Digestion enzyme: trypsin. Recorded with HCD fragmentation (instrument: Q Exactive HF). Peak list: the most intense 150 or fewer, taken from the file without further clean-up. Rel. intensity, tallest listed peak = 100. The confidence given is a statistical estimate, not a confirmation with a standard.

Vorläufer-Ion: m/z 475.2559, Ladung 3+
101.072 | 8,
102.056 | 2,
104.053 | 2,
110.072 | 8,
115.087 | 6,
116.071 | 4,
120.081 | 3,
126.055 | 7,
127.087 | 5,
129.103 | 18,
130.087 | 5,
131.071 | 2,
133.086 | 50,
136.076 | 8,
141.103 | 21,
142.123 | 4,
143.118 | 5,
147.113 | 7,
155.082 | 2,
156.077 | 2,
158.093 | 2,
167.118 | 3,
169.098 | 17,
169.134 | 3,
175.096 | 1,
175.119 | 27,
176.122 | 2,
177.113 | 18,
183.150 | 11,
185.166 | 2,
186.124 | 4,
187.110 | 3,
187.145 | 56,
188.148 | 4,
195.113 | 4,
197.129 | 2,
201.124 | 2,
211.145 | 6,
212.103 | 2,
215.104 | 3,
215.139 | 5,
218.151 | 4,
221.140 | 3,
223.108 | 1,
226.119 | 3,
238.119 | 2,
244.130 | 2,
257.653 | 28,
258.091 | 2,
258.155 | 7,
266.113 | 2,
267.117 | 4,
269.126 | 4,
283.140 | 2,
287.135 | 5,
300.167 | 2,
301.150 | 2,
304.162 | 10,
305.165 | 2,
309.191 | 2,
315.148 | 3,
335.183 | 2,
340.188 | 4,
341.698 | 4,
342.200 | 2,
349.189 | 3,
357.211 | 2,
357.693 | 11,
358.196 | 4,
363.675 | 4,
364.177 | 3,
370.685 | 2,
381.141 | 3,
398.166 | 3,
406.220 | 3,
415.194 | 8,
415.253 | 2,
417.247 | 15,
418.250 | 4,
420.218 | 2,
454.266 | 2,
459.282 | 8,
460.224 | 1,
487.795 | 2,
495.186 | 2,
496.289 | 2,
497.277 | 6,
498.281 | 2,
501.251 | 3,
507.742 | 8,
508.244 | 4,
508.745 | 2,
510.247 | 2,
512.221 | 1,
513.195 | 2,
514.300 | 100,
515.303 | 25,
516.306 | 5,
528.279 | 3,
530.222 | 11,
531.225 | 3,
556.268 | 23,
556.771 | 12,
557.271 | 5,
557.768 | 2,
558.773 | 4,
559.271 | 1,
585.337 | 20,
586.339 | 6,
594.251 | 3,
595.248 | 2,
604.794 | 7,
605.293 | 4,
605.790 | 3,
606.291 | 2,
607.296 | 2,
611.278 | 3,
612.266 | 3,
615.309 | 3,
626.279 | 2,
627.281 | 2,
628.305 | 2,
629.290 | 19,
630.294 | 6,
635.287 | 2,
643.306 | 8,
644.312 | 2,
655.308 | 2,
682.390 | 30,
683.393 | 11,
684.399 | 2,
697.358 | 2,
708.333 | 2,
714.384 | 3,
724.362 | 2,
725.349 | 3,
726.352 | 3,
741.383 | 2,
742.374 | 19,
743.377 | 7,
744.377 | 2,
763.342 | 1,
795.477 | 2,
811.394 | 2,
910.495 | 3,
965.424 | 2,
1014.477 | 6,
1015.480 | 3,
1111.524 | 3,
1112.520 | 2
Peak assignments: 514.300 y4 | 682.390 y6 | 257.653 y4^2 | 175.119 y1 | 515.303 y4 isotope | 585.337 y5 | 742.374 b6 | 629.290 b5 | 417.247 y3 | 683.393 y6 isotope | 530.222 internal NNK[Carboxymethyl]D | 304.162 y2 | 415.194 internal NNK[Carboxymethyl] | 258.155 y4^2 isotope | 743.377 b6 isotope | 497.277 y4-17 | 586.339 y5 isotope | 630.294 b5 isotope | 287.135 y2-17 | 516.306 y4 2nd isotope | 186.124 a2 | 418.250 y3 isotope | 341.698 y6^2 | 340.188 internal PIE | 725.349 b6-17 | 612.266 b5-17 | 315.148 b5^2 | 611.278 b5-18 | 910.495 y8 | 714.384 a6 | 726.352 b6-17 isotope | 531.225 internal NNK[Carboxymethyl]D isotope | 795.477 y7 | 684.399 y6 2nd isotope | 498.281 y4-17 isotope | 158.093 y1-17 | 342.200 y6^2 isotope | 300.167 a3 | 176.122 y1 isotope | 102.056 immonium E | 744.377 b6 2nd isotope | 305.165 y2 isotope | 496.289 y4-18 | 420.218 b7^2 | 724.362 b6-18
Sequence: VNNK[Carboxymethyl]DLPAPIER
Chance of being right: 60%
Lower-ranked matches: [Carboxymethyl]-VNNKDLPAPIER, probability 10%